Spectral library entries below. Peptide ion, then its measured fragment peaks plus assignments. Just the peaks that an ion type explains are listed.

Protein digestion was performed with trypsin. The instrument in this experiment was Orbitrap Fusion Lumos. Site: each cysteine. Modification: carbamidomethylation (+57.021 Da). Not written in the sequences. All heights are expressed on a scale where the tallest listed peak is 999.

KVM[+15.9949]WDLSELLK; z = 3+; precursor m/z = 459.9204
(129.102 999) = y1-H2O+;
(130.086 380) = y1-NH3+;
(147.112 768) = y1+;
(159.091 640) = Imm-W;
(187.144 116) = y3++;
(242.185 110) = y2-H2O+;
(260.197 693) = y2+;
(311.208 186) = b3-CH4SO+;
(312.155 141) = internal LSE-H2O;
(330.165 433) = internal LSE;
(373.281 350) = y3+;
(375.207 239) = b3+;
(484.308 88) = y4-H2O+;
(502.322 135) = y4+;
(589.355 597) = y5+;
(612.316 154) = b5-CH4SO+;
(676.313 675) = b5+;
(702.436 188) = y6+
Match confidence: very high